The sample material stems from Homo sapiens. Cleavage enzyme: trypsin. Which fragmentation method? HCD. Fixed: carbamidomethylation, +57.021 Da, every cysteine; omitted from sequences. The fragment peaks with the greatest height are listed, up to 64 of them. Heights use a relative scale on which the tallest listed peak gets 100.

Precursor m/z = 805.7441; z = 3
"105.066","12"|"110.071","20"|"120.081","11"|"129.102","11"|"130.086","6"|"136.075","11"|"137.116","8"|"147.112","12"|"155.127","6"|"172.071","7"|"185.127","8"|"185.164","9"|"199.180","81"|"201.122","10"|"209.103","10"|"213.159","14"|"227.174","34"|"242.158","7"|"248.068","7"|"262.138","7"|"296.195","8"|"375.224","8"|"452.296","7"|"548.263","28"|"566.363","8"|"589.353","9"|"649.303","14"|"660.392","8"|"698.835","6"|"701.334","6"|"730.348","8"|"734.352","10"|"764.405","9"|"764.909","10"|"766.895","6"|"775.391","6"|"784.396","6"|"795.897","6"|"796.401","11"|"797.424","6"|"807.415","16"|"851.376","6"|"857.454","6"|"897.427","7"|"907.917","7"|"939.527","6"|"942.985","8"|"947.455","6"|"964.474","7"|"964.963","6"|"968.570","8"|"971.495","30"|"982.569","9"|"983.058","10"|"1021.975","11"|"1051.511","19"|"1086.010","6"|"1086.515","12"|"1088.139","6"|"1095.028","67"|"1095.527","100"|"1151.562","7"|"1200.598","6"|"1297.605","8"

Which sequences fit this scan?
* LLSCGGNWYRPLNSHATLLDK - 0.99

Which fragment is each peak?
147.112: y1
262.138: y2
375.224: y3
589.353: y5
660.392: y6
857.454: y14²⁺
942.985: y16²⁺
971.495: y17²⁺
1051.511: y18²⁺
1095.028: y19²⁺
730.348: y19³⁺
1151.562: y20²⁺
227.174: b2
129.102: y1-H2O
130.086: y1-NH3
1086.515: y19-NH3²⁺
296.195: b3-H2O
199.180: a2
172.071: internal GN
201.122: internal LS
209.103: internal HA
248.068: internal SC
110.071: immonium H
136.075: immonium Y
1095.527: y19²⁺ isotope